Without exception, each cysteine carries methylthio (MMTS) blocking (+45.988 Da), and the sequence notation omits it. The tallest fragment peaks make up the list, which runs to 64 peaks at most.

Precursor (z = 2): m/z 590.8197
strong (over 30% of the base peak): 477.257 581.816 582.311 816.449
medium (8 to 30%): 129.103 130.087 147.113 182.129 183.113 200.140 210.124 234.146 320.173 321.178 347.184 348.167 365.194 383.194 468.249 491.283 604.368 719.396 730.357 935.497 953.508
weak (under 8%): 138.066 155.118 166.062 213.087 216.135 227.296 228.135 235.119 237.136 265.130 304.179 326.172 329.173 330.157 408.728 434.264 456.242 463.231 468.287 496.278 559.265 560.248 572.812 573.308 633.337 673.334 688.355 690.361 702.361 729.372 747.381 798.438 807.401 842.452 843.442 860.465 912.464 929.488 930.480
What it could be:
1. QVHPDIGISSK: confident, 99%
Modifications: none
Elemental formula: C51H85N15O17
Mass error: +0.1 ppm
Matched intensity: 86%
Bond coverage: 9 of 10
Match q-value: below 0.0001
Measured neutral mass: 1179.625 Da
Order not fixed by the main ion series: Q1-V2
Assigned peaks:
y8	816.449
precursor-NH3++	582.311
y9++	477.257
precursor-H2O++	581.816
b3	365.194
y3	321.178
b3-NH3	348.167
y9	953.508
b3-H2O	347.184
a2	200.140
y6	604.368
b2-H2O	210.124
y1-H2O	129.103
y1	147.113
y2	234.146
y5	491.283
y7	719.396
y1-NH3	130.087
y9-H2O++	468.249
y9-H2O	935.497
b7-NH3	730.357
PDIG internal	383.194
y8++	408.728
y8-H2O	798.438
b8-NH3	843.442
b7	747.381
y2-H2O	216.135
PDIGI internal	496.278
b5-NH3	560.248
VH internal	237.136
b7-H2O	729.372
b2	228.135
b5-H2O	559.265
PD internal	213.087
b8-H2O	842.452
PDI internal	326.172
HP internal	235.119
y4	434.264
b6-NH3	673.334
b8	860.465
HPDI internal	463.231
b6	690.361
b9-H2O	929.488

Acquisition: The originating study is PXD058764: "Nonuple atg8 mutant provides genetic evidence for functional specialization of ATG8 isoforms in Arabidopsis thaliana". Sampled organism(s): Arabidopsis thaliana. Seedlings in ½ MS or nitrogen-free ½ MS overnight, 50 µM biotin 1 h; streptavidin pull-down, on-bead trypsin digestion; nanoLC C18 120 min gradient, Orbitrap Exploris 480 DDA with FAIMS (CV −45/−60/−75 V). Recorded for this sample: strain: Col-0; material: seedlings, 7-day-old; extract: streptavidin pull-down of biotinylated proteins, on-bead trypsin digest. Proteins were proteolysed with trypsin. Note that the data were acquired on Orbitrap Exploris 480 with HCD fragmentation.